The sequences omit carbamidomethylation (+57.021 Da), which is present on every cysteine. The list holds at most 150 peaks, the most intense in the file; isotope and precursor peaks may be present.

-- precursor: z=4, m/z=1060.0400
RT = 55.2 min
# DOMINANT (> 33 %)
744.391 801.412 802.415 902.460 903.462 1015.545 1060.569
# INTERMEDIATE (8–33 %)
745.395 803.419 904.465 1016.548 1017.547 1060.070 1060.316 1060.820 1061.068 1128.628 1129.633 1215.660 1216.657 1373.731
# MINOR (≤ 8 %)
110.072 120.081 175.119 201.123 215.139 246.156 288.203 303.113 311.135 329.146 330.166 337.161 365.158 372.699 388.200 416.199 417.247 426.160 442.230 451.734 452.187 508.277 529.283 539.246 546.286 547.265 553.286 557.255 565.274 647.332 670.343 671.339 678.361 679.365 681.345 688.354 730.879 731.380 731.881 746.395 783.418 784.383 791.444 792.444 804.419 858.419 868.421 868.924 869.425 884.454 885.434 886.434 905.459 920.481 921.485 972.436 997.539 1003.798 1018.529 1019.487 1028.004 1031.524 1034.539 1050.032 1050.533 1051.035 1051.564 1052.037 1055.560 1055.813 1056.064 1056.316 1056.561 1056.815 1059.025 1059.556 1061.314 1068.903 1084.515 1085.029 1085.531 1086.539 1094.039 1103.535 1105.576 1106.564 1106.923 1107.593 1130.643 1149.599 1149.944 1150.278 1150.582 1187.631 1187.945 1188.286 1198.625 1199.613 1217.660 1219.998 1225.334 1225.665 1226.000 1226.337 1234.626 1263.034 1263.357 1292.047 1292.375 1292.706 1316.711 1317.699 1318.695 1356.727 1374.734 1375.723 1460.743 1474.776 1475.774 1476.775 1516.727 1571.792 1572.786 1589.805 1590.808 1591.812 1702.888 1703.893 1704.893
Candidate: (carb)-QIHMERVKVGPGLTLCAKGCAAILDTGTSLITGPTEEIR as its M+1 isotope (85%) or another sequence or form (15%)
Mods: carbamylation on the N-terminus | Monoisotopic mass: 4235.1865 Da | Bonds covered: 17 of 38 | Taxon: Homo sapiens
Fragment annotation: 110.072: immonium H, 175.119: y(1), 201.123: internal SL, 215.139: internal LT, 288.203: y(2), 303.113: internal CAA, 330.166: internal LDT, 372.699: y(6) 2+, 416.199: internal CAAI, 417.247: y(3), 451.734: y(8) 2+, 508.277: y(9) 2+, 546.286: y(4), 647.332: y(5), 678.361: y(13)-H2O 2+, 744.391: y(6), 745.395: y(6) M+1, 746.395: y(6) M+2, 784.383: y(7)-NH3, 801.412: y(7), 802.415: y(7) M+1, 803.419: y(7) M+2, 804.419: y(7) M+3, 884.454: y(8)-H2O, 885.434: y(8)-NH3, 886.434: y(8)-NH3 M+1, 902.460: y(8), 903.462: y(8) M+1, 904.465: y(8) M+2, 997.539: y(9)-H2O, 1015.545: y(9), 1016.548: y(9) M+1, 1017.547: y(9) M+2, 1051.035: y(20)-NH3 2+, 1051.564: b(19)-NH3 2+, 1055.560: precursor-NH3 4+, 1055.813: precursor-NH3 4+ M+1, 1056.064: precursor-NH3 4+ M+2, 1056.316: precursor-NH3 4+ M+3, 1128.628: y(10), 1129.633: y(10) M+1, 1130.643: y(10) M+2, 1187.631: y(23) 2+, 1198.625: y(11)-NH3, 1215.660: y(11), 1216.657: y(11) M+1, 1217.660: y(11) M+2, 1316.711: y(12), 1373.731: y(13), 1374.734: y(13) M+1, 1460.743: b(27) 2+, 1474.776: y(14), 1475.774: y(14) M+1, 1476.775: y(14) M+2, 1571.792: y(15)-H2O, 1572.786: y(15)-H2O M+1, 1589.805: y(15), 1590.808: y(15) M+1, 1591.812: y(15) M+2, 1702.888: y(16), 1703.893: y(16) M+1, 1704.893: y(16) M+2

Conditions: Biological source: Homo sapiens. Which fragmentation method? HCD.